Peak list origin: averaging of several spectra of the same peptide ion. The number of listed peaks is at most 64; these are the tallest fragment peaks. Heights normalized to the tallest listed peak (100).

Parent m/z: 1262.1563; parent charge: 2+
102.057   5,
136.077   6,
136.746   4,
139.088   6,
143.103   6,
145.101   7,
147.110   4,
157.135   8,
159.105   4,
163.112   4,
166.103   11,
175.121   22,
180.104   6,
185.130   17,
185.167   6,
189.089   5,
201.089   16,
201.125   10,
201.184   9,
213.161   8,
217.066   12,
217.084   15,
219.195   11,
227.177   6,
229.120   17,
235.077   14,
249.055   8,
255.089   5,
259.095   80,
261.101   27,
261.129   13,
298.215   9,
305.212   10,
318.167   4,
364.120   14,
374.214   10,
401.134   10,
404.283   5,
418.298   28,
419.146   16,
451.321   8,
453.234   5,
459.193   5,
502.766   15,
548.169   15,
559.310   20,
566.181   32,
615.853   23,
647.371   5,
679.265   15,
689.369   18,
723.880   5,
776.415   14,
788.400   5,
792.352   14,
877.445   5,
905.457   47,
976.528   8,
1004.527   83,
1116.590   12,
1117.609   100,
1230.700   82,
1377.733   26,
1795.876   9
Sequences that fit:
* (itraq8)-IDNEEVLIM(ox)SESDILAIVEA: secure, 99%
Modifications: an iTRAQ 8-plex tag on the N-terminus and oxidation on M9; Molecular formula: C102[13C]7H183N24[15N]O40S; Monoisotopic mass: 2522.2980 Da; Share of listed intensity explained: 46%; Backbone bonds with an ion: 10 of 19; Protein: Co-chaperonin GroES (groES, P0A6F9); Taxon: Escherichia coli
Assigned peaks: 318.167 -> y3; 418.298 -> b1; 647.371 -> b3; 776.415 -> b4; 905.457 -> b5; 1004.527 -> b6; 1117.609 -> b7; 1230.700 -> b8; 1377.733 -> b9; 1795.876 -> b13; 201.089 -> y2-H2O; 976.528 -> a6; 298.215 -> internal ILA; 364.120 -> internal M(ox)SE; 374.214 -> internal LIM(ox); 419.146 -> internal SESD; 102.057 -> imm(E); 305.212 -> cleaved tag

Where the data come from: Biological source: Escherichia coli. Fragmentation by HCD.